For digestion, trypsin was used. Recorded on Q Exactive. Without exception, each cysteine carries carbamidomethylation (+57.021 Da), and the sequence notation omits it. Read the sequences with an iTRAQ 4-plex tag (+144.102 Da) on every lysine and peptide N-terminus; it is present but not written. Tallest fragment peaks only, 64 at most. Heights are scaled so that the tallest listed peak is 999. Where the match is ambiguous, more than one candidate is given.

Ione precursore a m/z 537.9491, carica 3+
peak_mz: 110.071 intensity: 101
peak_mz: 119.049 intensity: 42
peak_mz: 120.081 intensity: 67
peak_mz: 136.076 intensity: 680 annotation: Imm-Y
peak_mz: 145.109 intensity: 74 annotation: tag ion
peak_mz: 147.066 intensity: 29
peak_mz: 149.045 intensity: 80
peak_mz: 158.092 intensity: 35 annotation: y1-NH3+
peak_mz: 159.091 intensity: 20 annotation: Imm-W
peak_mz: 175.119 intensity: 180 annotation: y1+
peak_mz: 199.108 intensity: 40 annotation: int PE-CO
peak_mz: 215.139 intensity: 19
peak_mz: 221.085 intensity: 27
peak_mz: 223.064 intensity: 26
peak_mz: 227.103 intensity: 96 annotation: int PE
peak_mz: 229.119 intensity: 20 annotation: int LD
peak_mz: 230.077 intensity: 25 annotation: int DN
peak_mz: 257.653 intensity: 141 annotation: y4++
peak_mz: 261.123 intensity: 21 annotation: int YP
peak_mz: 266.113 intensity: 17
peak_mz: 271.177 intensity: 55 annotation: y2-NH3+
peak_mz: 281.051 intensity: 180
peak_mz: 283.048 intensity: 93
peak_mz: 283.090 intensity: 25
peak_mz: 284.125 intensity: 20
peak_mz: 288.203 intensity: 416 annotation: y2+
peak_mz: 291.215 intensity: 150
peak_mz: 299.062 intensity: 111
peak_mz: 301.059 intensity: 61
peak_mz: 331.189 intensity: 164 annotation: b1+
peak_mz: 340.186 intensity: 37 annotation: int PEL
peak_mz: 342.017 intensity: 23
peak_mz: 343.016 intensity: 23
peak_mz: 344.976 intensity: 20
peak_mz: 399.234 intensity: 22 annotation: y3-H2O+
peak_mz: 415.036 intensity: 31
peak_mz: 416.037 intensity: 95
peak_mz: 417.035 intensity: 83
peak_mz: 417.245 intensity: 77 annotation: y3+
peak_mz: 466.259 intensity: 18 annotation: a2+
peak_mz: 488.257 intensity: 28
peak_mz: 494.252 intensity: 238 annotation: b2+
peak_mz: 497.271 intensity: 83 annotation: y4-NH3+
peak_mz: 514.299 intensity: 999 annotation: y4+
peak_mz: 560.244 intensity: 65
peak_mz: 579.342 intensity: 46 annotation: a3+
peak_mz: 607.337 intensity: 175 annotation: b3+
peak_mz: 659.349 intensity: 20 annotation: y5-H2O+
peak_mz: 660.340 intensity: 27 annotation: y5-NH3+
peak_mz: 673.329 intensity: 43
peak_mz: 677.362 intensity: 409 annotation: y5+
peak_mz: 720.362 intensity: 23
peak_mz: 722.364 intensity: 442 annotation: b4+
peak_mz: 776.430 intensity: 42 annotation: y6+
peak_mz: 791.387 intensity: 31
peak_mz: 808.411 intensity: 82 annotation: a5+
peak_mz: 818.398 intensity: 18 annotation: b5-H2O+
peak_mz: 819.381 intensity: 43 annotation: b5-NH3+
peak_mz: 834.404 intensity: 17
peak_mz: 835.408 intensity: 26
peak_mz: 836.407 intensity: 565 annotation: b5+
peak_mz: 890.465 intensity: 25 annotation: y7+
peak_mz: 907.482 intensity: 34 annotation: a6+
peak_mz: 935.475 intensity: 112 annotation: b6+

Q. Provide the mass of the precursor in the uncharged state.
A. That works out to 1610.825 Da: (m/z − 1.00728) × 3.

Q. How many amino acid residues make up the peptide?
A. The peptide has 11 residues.

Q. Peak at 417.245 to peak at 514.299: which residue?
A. Measured gap 97.054 versus residue mass 97.053: a match to proline (P).

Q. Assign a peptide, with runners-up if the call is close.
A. WYLDNVYPELR
Estimated probability: 99%

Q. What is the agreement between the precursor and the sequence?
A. The theoretical value, m/z 537.9478, yields a relative error of +2.5 ppm.